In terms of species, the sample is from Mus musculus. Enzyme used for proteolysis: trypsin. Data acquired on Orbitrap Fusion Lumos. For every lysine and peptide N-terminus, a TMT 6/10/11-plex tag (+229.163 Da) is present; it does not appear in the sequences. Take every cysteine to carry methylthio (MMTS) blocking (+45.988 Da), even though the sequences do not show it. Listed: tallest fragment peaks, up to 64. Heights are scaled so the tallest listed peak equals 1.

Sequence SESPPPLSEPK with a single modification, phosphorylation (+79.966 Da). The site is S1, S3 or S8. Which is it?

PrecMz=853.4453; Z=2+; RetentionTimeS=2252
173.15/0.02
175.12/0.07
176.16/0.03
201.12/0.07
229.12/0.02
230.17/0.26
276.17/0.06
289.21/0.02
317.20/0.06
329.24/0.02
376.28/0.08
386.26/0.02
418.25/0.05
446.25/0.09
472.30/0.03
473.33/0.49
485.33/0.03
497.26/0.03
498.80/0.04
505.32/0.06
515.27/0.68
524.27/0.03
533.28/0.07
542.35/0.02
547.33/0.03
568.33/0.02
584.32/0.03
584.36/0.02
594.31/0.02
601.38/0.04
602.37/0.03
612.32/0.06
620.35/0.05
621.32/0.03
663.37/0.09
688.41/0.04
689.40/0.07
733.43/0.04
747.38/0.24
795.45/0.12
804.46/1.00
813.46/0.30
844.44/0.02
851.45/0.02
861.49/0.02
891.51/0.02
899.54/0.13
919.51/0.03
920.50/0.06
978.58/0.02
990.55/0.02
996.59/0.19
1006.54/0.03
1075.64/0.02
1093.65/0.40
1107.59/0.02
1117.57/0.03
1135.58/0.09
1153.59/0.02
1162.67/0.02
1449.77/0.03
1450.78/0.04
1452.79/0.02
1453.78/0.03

The location is S3: SES[+79.9663]PPPLSEPK. There is a fit between b1 at 317.20 and b2 at 446.25 and S3, and none between b1 at 317.20 and b2 at 446.25 and S1. A fit to y6 at 899.54, y7 at 996.59 and y8 at 1093.65 is obtained with S3 and not with S8.

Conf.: 99%
Fragment annotation:
376.28	y1
473.33	y2
602.37	y3
689.40	y4
899.54	y6
996.59	y7
498.80	y7^2+
1093.65	y8
547.33	y8^2+
317.20	b1
446.25	b2
584.36	y3-H2O
978.58	y7-H2O
1075.64	y8-H2O
1162.67	y9-H3PO4
515.27	b3-H3PO4
612.32	b4-H3PO4
919.51	b7-H3PO4
1006.54	b8-H3PO4
1135.58	b9-H3PO4
289.21	a1
418.25	a2
804.46	parent-H3PO4^2+
844.44	parent-H2O^2+
201.12	int LS
524.27	int PPLSE
621.32	int PPPLSE
230.17	whole tag